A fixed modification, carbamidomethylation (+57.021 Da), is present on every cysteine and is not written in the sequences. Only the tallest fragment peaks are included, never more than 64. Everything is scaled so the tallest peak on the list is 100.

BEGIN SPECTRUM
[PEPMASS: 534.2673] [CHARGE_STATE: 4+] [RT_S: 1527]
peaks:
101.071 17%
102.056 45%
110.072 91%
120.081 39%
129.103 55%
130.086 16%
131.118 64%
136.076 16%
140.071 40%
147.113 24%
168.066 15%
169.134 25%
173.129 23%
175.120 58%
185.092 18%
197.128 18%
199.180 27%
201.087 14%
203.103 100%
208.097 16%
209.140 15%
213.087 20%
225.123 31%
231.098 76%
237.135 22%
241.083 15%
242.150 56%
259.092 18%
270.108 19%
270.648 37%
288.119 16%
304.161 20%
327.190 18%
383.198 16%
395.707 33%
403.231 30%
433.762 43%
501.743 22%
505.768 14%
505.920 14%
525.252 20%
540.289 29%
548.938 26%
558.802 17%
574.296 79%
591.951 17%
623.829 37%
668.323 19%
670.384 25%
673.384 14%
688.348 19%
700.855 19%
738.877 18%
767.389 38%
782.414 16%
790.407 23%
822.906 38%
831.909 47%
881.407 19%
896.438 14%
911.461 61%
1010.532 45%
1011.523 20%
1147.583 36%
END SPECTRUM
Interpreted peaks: 175.120 (y1); 304.161 (y2); 403.231 (y3); 540.289 (y4); 270.648 (y4 2+); 327.190 (y5 2+); 782.414 (y6); 911.461 (y7); 1010.532 (y8); 505.768 (y8 2+); 1147.583 (y9); 574.296 (y9 2+); 383.198 (y9 3+); 623.829 (y10 2+); 688.348 (y11 2+); 738.877 (y12 2+); 767.389 (y13 2+); 831.909 (y14 2+); 896.438 (y15 2+); 242.150 (b2); 822.906 (y14-H2O 2+); 225.123 (b2-NH3); 203.103 (TE-CO internal); 209.140 (VH-CO internal); 213.087 (TE-H2O internal); 231.098 (TE internal); 237.135 (VH internal); 241.083 (EE-H2O internal); 259.092 (EE internal); 270.108 (EGT-H2O internal); 288.119 (EGT internal); 101.071 (imm Q); 102.056 (imm E); 110.072 (imm H)
Proposed peptide: IQTEEGTEVHVEELHVER
Assignment confidence: 99%
Mass error: +2.9 ppm; Bond coverage: 16 of 17; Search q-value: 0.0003; Protein match: Zinc finger protein 131 (ZNF131, P52739)

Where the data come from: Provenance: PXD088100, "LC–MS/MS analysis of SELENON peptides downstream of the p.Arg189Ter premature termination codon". The sample was obtained from Homo sapiens. Experimental condition: strain: HEK293; material: cultured cells; genotype: expressing SELENON R189* nonsense variant (FLAG-tagged); treatment: sodium selenite; dose: 1 µM; extract: whole-cell lysate, gel-separated. Protease: trypsin. Note that the data were acquired on Q Exactive with HCD fragmentation.